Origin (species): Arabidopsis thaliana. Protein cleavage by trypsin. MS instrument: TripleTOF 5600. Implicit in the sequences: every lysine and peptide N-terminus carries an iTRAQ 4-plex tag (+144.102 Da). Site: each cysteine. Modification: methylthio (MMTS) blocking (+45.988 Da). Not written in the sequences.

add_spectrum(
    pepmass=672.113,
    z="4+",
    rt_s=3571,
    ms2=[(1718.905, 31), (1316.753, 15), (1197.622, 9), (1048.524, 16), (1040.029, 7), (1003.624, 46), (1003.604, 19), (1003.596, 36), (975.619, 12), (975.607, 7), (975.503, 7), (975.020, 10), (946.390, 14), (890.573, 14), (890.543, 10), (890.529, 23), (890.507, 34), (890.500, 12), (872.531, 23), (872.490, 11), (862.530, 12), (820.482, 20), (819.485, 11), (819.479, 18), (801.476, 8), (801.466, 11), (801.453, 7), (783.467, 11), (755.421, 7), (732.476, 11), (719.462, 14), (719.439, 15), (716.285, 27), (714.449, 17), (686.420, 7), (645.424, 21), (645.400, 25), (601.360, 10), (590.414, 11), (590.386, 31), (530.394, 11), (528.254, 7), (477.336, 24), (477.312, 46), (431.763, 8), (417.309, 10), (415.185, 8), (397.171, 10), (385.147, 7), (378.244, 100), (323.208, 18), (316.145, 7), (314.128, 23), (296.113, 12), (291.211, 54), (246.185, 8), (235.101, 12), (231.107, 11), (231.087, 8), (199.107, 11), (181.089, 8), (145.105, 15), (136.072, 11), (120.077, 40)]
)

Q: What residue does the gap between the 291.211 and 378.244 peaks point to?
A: The match is serine (S): gap 87.033, residue mass 87.032.

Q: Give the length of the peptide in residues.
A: It has 21 residues.

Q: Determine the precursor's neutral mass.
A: The m/z less the proton mass (1.00728), all multiplied by 4, is 2684.423 Da.

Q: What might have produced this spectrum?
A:
- KIDSSALPTDTADDFTEIVSK (prob. 99%)

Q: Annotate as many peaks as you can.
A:
291.211 → y1
323.208 → b3^2+
378.244 → y2
415.185 → internal PTDT
417.309 → b1
477.312 → y3
530.394 → b2
601.360 → b9^2+
645.424 → b3
714.449 → b4-18
719.439 → y5
801.466 → b5-18
819.479 → b5
820.482 → y6
862.530 → a6
890.529 → b6
975.607 → a7
1003.604 → b7
1048.524 → b17^2+
1197.622 → y9
1316.753 → b10

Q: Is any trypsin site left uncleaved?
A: 1 skipped, after K1.

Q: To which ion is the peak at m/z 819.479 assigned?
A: Ion: b5. m/z: 819.479. Corresponds to the first 5 residues (KIDSS), charge 1+.

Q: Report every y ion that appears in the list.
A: y1, y2, y3, y5, y6 and y9.